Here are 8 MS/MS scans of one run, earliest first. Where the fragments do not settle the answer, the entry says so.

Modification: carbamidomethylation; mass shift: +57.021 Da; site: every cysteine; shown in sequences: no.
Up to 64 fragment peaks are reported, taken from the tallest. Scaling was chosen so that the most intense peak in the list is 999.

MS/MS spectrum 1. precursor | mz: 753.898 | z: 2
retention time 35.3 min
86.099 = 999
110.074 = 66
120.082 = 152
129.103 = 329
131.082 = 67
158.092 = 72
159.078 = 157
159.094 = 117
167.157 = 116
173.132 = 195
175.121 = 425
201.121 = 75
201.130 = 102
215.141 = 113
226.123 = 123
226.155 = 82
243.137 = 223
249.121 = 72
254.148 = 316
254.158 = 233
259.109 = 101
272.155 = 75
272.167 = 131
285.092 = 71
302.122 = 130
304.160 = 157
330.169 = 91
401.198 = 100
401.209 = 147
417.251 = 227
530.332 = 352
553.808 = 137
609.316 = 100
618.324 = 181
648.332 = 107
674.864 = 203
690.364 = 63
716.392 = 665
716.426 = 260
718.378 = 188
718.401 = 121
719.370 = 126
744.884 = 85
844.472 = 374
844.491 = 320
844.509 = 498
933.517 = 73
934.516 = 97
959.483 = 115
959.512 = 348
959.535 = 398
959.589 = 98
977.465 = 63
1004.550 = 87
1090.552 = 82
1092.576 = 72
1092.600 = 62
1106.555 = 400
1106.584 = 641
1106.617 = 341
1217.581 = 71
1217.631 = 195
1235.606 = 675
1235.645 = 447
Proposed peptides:
1. ASIEFDKWLIER 99%
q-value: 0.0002; Neutral mass: 1505.781 Da; Order not shown by the fragments: K7-W8
Assignments:
86.099 = 999 (imm. L/I)
110.074 = 66 (?)
120.082 = 152 (imm. F)
129.103 = 329 (?)
131.082 = 67 (a2)
158.092 = 72 (y1-NH3)
159.078 = 157 (b2)
159.094 = 117 (imm. W)
167.157 = 116 (?)
173.132 = 195 (?)
175.121 = 425 (y1)
201.121 = 75 (?)
201.130 = 102 (?)
215.141 = 113 (?)
226.123 = 123 (?)
226.155 = 82 (?)
243.137 = 223 (?)
249.121 = 72 (?)
254.148 = 316 (b3-H2O)
254.158 = 233 (?)
259.109 = 101 (?)
272.155 = 75 (?)
272.167 = 131 (?)
285.092 = 71 (?)
302.122 = 130 (?)
304.160 = 157 (y2)
330.169 = 91 (internal-SIE)
401.198 = 100 (b4)
401.209 = 147 (?)
417.251 = 227 (y3)
530.332 = 352 (y4)
553.808 = 137 (y8++)
609.316 = 100 (y9-H2O++)
618.324 = 181 (y9++)
648.332 = 107 (?)
674.864 = 203 (y10++)
690.364 = 63 (?)
716.392 = 665 (?)
716.426 = 260 (?)
718.378 = 188 (y11++)
718.401 = 121 (?)
719.370 = 126 (?)
744.884 = 85 (p-H2O++)
844.472 = 374 (?)
844.491 = 320 (?)
844.509 = 498 (y6)
933.517 = 73 (?)
934.516 = 97 (?)
959.483 = 115 (?)
959.512 = 348 (?)
959.535 = 398 (y7)
959.589 = 98 (?)
977.465 = 63 (b8)
1004.550 = 87 (?)
1090.552 = 82 (b9)
1092.576 = 72 (?)
1092.600 = 62 (?)
1106.555 = 400 (?)
1106.584 = 641 (y8)
1106.617 = 341 (?)
1217.581 = 71 (?)
1217.631 = 195 (y9-H2O)
1235.606 = 675 (?)
1235.645 = 447 (y9)

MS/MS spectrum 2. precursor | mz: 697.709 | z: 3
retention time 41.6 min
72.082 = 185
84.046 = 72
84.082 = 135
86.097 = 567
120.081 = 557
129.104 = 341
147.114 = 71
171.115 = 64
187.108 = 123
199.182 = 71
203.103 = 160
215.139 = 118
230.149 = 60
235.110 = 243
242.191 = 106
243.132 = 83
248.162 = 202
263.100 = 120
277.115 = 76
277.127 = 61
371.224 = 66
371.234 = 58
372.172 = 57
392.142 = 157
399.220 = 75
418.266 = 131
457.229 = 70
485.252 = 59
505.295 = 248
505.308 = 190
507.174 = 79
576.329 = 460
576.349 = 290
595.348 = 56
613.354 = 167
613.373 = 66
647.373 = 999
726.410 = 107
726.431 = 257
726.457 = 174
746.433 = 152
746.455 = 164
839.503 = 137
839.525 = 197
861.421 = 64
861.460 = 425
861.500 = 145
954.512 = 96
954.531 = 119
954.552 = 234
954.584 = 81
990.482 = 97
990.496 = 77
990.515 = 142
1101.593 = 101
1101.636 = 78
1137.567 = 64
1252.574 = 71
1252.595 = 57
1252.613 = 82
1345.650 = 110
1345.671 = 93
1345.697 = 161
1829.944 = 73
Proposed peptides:
1. LKELELIDFEDVAASGLTK 99%
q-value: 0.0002; Protein's organism: Streptomyces globisporus; Neutral mass: 2090.105 Da; Order not shown by the fragments: L1-K2, L4-E5, G16-L17
Assignments:
72.082 = 185 (imm. V)
84.046 = 72 (imm. E-H2O)
84.082 = 135 (imm. K-NH3)
86.097 = 567 (imm. L/I)
120.081 = 557 (imm. F)
129.104 = 341 (y1-H2O)
147.114 = 71 (y1)
171.115 = 64 (internal-VA)
187.108 = 123 (?)
199.182 = 71 (?)
203.103 = 160 (?)
215.139 = 118 (internal-LT)
230.149 = 60 (y2-H2O)
235.110 = 243 (?)
242.191 = 106 (b2)
243.132 = 83 (internal-EL)
248.162 = 202 (y2)
263.100 = 120 (?)
277.115 = 76 (?)
277.127 = 61 (?)
371.224 = 66 (b3)
371.234 = 58 (?)
372.172 = 57 (?)
392.142 = 157 (?)
399.220 = 75 (?)
418.266 = 131 (y4)
457.229 = 70 (?)
485.252 = 59 (?)
505.295 = 248 (y5)
505.308 = 190 (?)
507.174 = 79 (internal-DFED)
576.329 = 460 (y6)
576.349 = 290 (?)
595.348 = 56 (b5-H2O)
613.354 = 167 (b5)
613.373 = 66 (?)
647.373 = 999 (y7)
726.410 = 107 (?)
726.431 = 257 (b6)
726.457 = 174 (?)
746.433 = 152 (y8)
746.455 = 164 (?)
839.503 = 137 (?)
839.525 = 197 (b7)
861.421 = 64 (?)
861.460 = 425 (y9)
861.500 = 145 (?)
954.512 = 96 (?)
954.531 = 119 (?)
954.552 = 234 (b8)
954.584 = 81 (?)
990.482 = 97 (?)
990.496 = 77 (?)
990.515 = 142 (y10)
1101.593 = 101 (?)
1101.636 = 78 (b9)
1137.567 = 64 (y11)
1252.574 = 71 (?)
1252.595 = 57 (?)
1252.613 = 82 (y12)
1345.650 = 110 (?)
1345.671 = 93 (?)
1345.697 = 161 (b11)
1829.944 = 73 (?)

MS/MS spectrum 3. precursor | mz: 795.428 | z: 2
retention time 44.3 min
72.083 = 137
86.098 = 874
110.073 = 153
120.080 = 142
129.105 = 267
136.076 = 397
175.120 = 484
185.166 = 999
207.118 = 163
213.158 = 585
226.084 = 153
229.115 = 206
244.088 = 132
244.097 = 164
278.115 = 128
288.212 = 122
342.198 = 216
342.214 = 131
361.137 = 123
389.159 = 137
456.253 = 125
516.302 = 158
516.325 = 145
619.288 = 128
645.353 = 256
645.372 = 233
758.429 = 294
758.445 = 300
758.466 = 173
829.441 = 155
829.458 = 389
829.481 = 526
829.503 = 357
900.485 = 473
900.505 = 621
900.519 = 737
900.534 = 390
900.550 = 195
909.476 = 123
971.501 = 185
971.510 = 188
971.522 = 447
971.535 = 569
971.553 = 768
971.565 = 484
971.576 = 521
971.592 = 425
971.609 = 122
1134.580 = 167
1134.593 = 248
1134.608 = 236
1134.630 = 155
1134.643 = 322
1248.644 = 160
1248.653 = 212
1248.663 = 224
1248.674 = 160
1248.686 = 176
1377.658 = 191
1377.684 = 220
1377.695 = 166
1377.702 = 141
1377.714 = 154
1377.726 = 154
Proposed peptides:
1. LVENYAAALEEVLR 99%
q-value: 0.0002; Protein's organism: Streptomyces globisporus; Neutral mass: 1588.841 Da; Order not shown by the fragments: L1-V2, E10-L13
Assignments:
72.083 = 137 (imm. V)
86.098 = 874 (imm. L/I)
110.073 = 153 (?)
120.080 = 142 (?)
129.105 = 267 (?)
136.076 = 397 (imm. Y)
175.120 = 484 (y1)
185.166 = 999 (a2)
207.118 = 163 (?)
213.158 = 585 (b2)
226.084 = 153 (?)
229.115 = 206 (?)
244.088 = 132 (?)
244.097 = 164 (?)
278.115 = 128 (?)
288.212 = 122 (?)
342.198 = 216 (b3)
342.214 = 131 (?)
361.137 = 123 (?)
389.159 = 137 (?)
456.253 = 125 (b4)
516.302 = 158 (?)
516.325 = 145 (?)
619.288 = 128 (?)
645.353 = 256 (y5)
645.372 = 233 (?)
758.429 = 294 (?)
758.445 = 300 (y6)
758.466 = 173 (?)
829.441 = 155 (?)
829.458 = 389 (?)
829.481 = 526 (y7)
829.503 = 357 (?)
900.485 = 473 (?)
900.505 = 621 (?)
900.519 = 737 (y8)
900.534 = 390 (?)
900.550 = 195 (?)
909.476 = 123 (?)
971.501 = 185 (?)
971.510 = 188 (?)
971.522 = 447 (?)
971.535 = 569 (?)
971.553 = 768 (y9)
971.565 = 484 (?)
971.576 = 521 (?)
971.592 = 425 (?)
971.609 = 122 (?)
1134.580 = 167 (?)
1134.593 = 248 (?)
1134.608 = 236 (y10)
1134.630 = 155 (?)
1134.643 = 322 (?)
1248.644 = 160 (?)
1248.653 = 212 (?)
1248.663 = 224 (y11)
1248.674 = 160 (?)
1248.686 = 176 (?)
1377.658 = 191 (?)
1377.684 = 220 (?)
1377.695 = 166 (?)
1377.702 = 141 (y12)
1377.714 = 154 (?)
1377.726 = 154 (?)

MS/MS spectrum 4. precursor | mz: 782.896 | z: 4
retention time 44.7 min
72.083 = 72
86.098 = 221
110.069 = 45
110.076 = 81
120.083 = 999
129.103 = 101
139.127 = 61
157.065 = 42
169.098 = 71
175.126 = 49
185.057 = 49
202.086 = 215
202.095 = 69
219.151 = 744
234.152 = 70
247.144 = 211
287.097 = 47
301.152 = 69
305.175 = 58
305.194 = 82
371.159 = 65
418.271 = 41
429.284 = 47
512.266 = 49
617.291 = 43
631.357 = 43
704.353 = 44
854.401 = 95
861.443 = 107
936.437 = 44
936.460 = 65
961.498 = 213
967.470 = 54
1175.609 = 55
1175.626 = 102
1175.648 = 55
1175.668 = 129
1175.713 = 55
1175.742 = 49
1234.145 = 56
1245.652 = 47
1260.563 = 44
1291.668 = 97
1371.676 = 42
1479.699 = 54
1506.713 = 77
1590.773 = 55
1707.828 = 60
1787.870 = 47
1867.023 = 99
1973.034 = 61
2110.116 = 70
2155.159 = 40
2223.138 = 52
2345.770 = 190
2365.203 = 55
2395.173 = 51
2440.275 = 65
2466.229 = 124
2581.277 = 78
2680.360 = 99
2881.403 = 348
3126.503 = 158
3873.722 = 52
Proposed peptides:
1. FVSNVDGADLHEAVRDLDPAETLFVIASK 60%
Neutral mass: 3127.555 Da
Assignments:
72.083 = 72 (imm. V)
86.098 = 221 (imm. L/I)
110.069 = 45 (imm. H)
110.076 = 81 (?)
120.083 = 999 (imm. F)
129.103 = 101 (y1-H2O)
139.127 = 61 (?)
157.065 = 42 (?)
169.098 = 71 (internal-PA)
175.126 = 49 (?)
185.057 = 49 (?)
202.086 = 215 (?)
202.095 = 69 (?)
219.151 = 744 (a2)
234.152 = 70 (?)
247.144 = 211 (b2)
287.097 = 47 (?)
301.152 = 69 (internal-VSN)
305.175 = 58 (?)
305.194 = 82 (?)
371.159 = 65 (?)
418.271 = 41 (y4)
429.284 = 47 (?)
512.266 = 49 (?)
617.291 = 43 (?)
631.357 = 43 (?)
704.353 = 44 (?)
854.401 = 95 (b16-H2O++)
861.443 = 107 (y24+++)
936.437 = 44 (?)
936.460 = 65 (?)
961.498 = 213 (y27+++)
967.470 = 54 (?)
1175.609 = 55 (?)
1175.626 = 102 (?)
1175.648 = 55 (?)
1175.668 = 129 (y11)
1175.713 = 55 (?)
1175.742 = 49 (?)
1234.145 = 56 (y23++)
1245.652 = 47 (?)
1260.563 = 44 (?)
1291.668 = 97 (y24++)
1371.676 = 42 (?)
1479.699 = 54 (?)
1506.713 = 77 (?)
1590.773 = 55 (?)
1707.828 = 60 (b16-H2O)
1787.870 = 47 (?)
1867.023 = 99 (?)
1973.034 = 61 (?)
2110.116 = 70 (?)
2155.159 = 40 (?)
2223.138 = 52 (?)
2345.770 = 190 (?)
2365.203 = 55 (?)
2395.173 = 51 (?)
2440.275 = 65 (?)
2466.229 = 124 (?)
2581.277 = 78 (?)
2680.360 = 99 (?)
2881.403 = 348 (?)
3126.503 = 158 (?)
3873.722 = 52 (?)

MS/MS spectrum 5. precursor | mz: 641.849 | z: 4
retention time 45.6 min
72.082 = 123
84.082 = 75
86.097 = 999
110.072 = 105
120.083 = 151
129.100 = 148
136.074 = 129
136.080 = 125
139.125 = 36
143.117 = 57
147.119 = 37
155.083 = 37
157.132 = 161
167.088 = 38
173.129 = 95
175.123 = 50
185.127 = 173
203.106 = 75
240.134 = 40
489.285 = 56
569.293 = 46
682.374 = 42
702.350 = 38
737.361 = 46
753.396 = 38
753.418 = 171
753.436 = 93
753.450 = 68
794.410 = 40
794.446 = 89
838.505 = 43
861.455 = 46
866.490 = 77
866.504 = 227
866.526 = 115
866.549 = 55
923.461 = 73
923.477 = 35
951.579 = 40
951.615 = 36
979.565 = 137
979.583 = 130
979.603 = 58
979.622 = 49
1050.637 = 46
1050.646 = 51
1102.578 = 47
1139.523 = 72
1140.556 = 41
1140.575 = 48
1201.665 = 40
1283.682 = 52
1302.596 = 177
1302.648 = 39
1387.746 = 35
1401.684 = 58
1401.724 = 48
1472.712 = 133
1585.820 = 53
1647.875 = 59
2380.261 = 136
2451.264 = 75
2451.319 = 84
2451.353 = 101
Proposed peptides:
1. IASLRPDLIIAVYSEVDKAAYEK 90%
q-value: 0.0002; Neutral mass: 2563.367 Da; Order not shown by the fragments: S3-D7, Y13-E15, V16-K23
Assignments:
72.082 = 123 (imm. V)
84.082 = 75 (?)
86.097 = 999 (imm. L/I)
110.072 = 105 (?)
120.083 = 151 (?)
129.100 = 148 (y1-H2O)
136.074 = 129 (imm. Y)
136.080 = 125 (?)
139.125 = 36 (?)
143.117 = 57 (?)
147.119 = 37 (?)
155.083 = 37 (?)
157.132 = 161 (a2)
167.088 = 38 (?)
173.129 = 95 (?)
175.123 = 50 (?)
185.127 = 173 (b2)
203.106 = 75 (?)
240.134 = 40 (?)
489.285 = 56 (?)
569.293 = 46 (?)
682.374 = 42 (?)
702.350 = 38 (?)
737.361 = 46 (?)
753.396 = 38 (?)
753.418 = 171 (b7)
753.436 = 93 (?)
753.450 = 68 (?)
794.410 = 40 (?)
794.446 = 89 (?)
838.505 = 43 (a8)
861.455 = 46 (?)
866.490 = 77 (?)
866.504 = 227 (b8)
866.526 = 115 (?)
866.549 = 55 (?)
923.461 = 73 (?)
923.477 = 35 (y8)
951.579 = 40 (?)
951.615 = 36 (?)
979.565 = 137 (?)
979.583 = 130 (?)
979.603 = 58 (b9)
979.622 = 49 (?)
1050.637 = 46 (?)
1050.646 = 51 (?)
1102.578 = 47 (?)
1139.523 = 72 (?)
1140.556 = 41 (?)
1140.575 = 48 (?)
1201.665 = 40 (?)
1283.682 = 52 (?)
1302.596 = 177 (y11)
1302.648 = 39 (?)
1387.746 = 35 (?)
1401.684 = 58 (y12)
1401.724 = 48 (?)
1472.712 = 133 (y13)
1585.820 = 53 (y14)
1647.875 = 59 (?)
2380.261 = 136 (y21)
2451.264 = 75 (?)
2451.319 = 84 (y22)
2451.353 = 101 (?)

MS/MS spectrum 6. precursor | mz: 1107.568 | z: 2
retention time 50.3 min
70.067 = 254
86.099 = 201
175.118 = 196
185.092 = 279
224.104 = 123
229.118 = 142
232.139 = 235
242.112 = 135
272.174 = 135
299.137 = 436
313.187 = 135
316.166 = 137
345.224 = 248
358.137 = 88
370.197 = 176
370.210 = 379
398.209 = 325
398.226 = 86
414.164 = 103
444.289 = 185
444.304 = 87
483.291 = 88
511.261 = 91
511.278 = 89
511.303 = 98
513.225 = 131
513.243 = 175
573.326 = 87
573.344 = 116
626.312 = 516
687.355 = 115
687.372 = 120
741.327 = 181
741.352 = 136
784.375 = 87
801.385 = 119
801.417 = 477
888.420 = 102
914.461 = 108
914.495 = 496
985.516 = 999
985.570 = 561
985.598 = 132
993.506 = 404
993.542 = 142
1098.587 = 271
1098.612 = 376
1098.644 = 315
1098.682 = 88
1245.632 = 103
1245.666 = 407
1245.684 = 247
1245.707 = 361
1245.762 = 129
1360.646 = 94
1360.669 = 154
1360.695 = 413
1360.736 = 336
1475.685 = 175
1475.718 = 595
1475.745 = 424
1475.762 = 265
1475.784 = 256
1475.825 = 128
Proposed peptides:
1. LDPSGGVLDDFIALNNEVLGR 99%
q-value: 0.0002; Neutral mass: 2213.121 Da; Order not shown by the fragments: L1-D2, P3-V7, I12-A13
Assignments:
70.067 = 254 (imm. P)
86.099 = 201 (imm. L/I)
175.118 = 196 (y1)
185.092 = 279 (?)
224.104 = 123 (internal-PSG-H2O)
229.118 = 142 (b2)
232.139 = 235 (y2)
242.112 = 135 (internal-PSG)
272.174 = 135 (?)
299.137 = 436 (?)
313.187 = 135 (?)
316.166 = 137 (?)
345.224 = 248 (y3)
358.137 = 88 (?)
370.197 = 176 (?)
370.210 = 379 (?)
398.209 = 325 (?)
398.226 = 86 (?)
414.164 = 103 (?)
444.289 = 185 (y4)
444.304 = 87 (?)
483.291 = 88 (?)
511.261 = 91 (?)
511.278 = 89 (?)
511.303 = 98 (?)
513.225 = 131 (?)
513.243 = 175 (?)
573.326 = 87 (?)
573.344 = 116 (y5)
626.312 = 516 (b7)
687.355 = 115 (?)
687.372 = 120 (y6)
741.327 = 181 (?)
741.352 = 136 (?)
784.375 = 87 (y7-NH3)
801.385 = 119 (?)
801.417 = 477 (y7)
888.420 = 102 (?)
914.461 = 108 (?)
914.495 = 496 (y8)
985.516 = 999 (?)
985.570 = 561 (?)
985.598 = 132 (?)
993.506 = 404 (y19++)
993.542 = 142 (?)
1098.587 = 271 (p-H2O++)
1098.612 = 376 (y10)
1098.644 = 315 (?)
1098.682 = 88 (?)
1245.632 = 103 (?)
1245.666 = 407 (?)
1245.684 = 247 (y11)
1245.707 = 361 (?)
1245.762 = 129 (?)
1360.646 = 94 (?)
1360.669 = 154 (?)
1360.695 = 413 (?)
1360.736 = 336 (y12)
1475.685 = 175 (?)
1475.718 = 595 (?)
1475.745 = 424 (y13)
1475.762 = 265 (?)
1475.784 = 256 (?)
1475.825 = 128 (?)

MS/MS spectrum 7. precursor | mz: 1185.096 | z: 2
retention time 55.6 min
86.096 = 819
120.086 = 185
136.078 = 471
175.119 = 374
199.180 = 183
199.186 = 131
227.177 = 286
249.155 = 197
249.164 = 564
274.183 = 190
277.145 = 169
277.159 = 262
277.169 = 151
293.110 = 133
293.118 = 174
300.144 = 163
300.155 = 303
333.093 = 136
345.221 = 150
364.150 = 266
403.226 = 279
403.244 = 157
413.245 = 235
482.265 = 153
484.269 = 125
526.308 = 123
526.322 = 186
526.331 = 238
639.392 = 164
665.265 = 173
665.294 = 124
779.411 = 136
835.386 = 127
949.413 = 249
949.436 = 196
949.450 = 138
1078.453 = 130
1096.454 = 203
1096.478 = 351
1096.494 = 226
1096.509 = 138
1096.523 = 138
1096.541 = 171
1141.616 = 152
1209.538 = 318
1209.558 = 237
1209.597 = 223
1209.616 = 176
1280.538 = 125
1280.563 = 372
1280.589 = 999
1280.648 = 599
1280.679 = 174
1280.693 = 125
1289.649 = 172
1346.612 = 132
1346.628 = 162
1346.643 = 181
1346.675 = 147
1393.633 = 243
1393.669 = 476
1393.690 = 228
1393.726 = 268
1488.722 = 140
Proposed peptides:
1. LYEASLGELIALFNETSDEVR 99%
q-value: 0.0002; Protein's organism: Streptomyces globisporus; Neutral mass: 2368.177 Da; Order not shown by the fragments: L1-Y2, E3-L9, E15-D18
Assignments:
86.096 = 819 (imm. L/I)
120.086 = 185 (?)
136.078 = 471 (imm. Y)
175.119 = 374 (y1)
199.180 = 183 (?)
199.186 = 131 (?)
227.177 = 286 (?)
249.155 = 197 (?)
249.164 = 564 (a2)
274.183 = 190 (y2)
277.145 = 169 (?)
277.159 = 262 (b2)
277.169 = 151 (?)
293.110 = 133 (?)
293.118 = 174 (?)
300.144 = 163 (?)
300.155 = 303 (internal-LGE)
333.093 = 136 (?)
345.221 = 150 (?)
364.150 = 266 (internal-YEA)
403.226 = 279 (y3)
403.244 = 157 (?)
413.245 = 235 (?)
482.265 = 153 (?)
484.269 = 125 (?)
526.308 = 123 (?)
526.322 = 186 (?)
526.331 = 238 (?)
639.392 = 164 (?)
665.265 = 173 (?)
665.294 = 124 (?)
779.411 = 136 (?)
835.386 = 127 (y7)
949.413 = 249 (y8)
949.436 = 196 (?)
949.450 = 138 (?)
1078.453 = 130 (y9-H2O)
1096.454 = 203 (?)
1096.478 = 351 (?)
1096.494 = 226 (y9)
1096.509 = 138 (?)
1096.523 = 138 (?)
1096.541 = 171 (?)
1141.616 = 152 (?)
1209.538 = 318 (?)
1209.558 = 237 (y10)
1209.597 = 223 (?)
1209.616 = 176 (?)
1280.538 = 125 (?)
1280.563 = 372 (?)
1280.589 = 999 (y11)
1280.648 = 599 (?)
1280.679 = 174 (?)
1280.693 = 125 (?)
1289.649 = 172 (?)
1346.612 = 132 (?)
1346.628 = 162 (?)
1346.643 = 181 (?)
1346.675 = 147 (?)
1393.633 = 243 (?)
1393.669 = 476 (?)
1393.690 = 228 (y12)
1393.726 = 268 (?)
1488.722 = 140 (?)

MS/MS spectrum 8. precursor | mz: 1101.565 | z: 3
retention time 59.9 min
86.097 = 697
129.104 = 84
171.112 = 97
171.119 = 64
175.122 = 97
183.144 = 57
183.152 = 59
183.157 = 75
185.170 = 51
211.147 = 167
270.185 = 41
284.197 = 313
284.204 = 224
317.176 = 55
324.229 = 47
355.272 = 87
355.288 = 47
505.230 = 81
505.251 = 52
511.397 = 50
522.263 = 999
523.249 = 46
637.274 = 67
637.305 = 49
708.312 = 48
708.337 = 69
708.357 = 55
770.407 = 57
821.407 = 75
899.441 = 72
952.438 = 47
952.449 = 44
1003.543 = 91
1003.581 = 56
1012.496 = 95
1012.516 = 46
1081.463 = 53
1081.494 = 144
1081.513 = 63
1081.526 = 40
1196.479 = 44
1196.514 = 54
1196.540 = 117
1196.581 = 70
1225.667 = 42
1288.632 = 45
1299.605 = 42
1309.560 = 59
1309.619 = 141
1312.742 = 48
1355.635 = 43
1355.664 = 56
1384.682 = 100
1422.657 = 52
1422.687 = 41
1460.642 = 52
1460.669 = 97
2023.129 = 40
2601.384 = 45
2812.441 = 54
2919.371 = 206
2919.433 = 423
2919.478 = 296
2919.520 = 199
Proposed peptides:
1. IGIVPLLETTDELKAADTILDEMLADPSYR 90%
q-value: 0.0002; Protein's organism: Streptomyces globisporus; Neutral mass: 3301.673 Da; Order not shown by the fragments: I1-G2, V4-L6, L7-T18, P27-Y29
Assignments:
86.097 = 697 (imm. L/I)
129.104 = 84 (?)
171.112 = 97 (b2)
171.119 = 64 (?)
175.122 = 97 (y1)
183.144 = 57 (?)
183.152 = 59 (?)
183.157 = 75 (?)
185.170 = 51 (?)
211.147 = 167 (?)
270.185 = 41 (?)
284.197 = 313 (b3)
284.204 = 224 (?)
317.176 = 55 (?)
324.229 = 47 (internal-PLL)
355.272 = 87 (?)
355.288 = 47 (?)
505.230 = 81 (?)
505.251 = 52 (?)
511.397 = 50 (?)
522.263 = 999 (y4)
523.249 = 46 (?)
637.274 = 67 (?)
637.305 = 49 (y5)
708.312 = 48 (?)
708.337 = 69 (y6)
708.357 = 55 (?)
770.407 = 57 (?)
821.407 = 75 (y7)
899.441 = 72 (?)
952.438 = 47 (?)
952.449 = 44 (y8)
1003.543 = 91 (?)
1003.581 = 56 (?)
1012.496 = 95 (?)
1012.516 = 46 (?)
1081.463 = 53 (?)
1081.494 = 144 (y9)
1081.513 = 63 (?)
1081.526 = 40 (?)
1196.479 = 44 (?)
1196.514 = 54 (y10)
1196.540 = 117 (?)
1196.581 = 70 (?)
1225.667 = 42 (?)
1288.632 = 45 (?)
1299.605 = 42 (?)
1309.560 = 59 (?)
1309.619 = 141 (y11)
1312.742 = 48 (?)
1355.635 = 43 (?)
1355.664 = 56 (y24++)
1384.682 = 100 (?)
1422.657 = 52 (?)
1422.687 = 41 (y12)
1460.642 = 52 (?)
1460.669 = 97 (?)
2023.129 = 40 (?)
2601.384 = 45 (?)
2812.441 = 54 (?)
2919.371 = 206 (?)
2919.433 = 423 (?)
2919.478 = 296 (?)
2919.520 = 199 (?)

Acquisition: The biological source of the sample is Streptomyces globisporus. The protein sample was treated with trypsin for digestion. Acquisition instrument: TripleTOF 5600.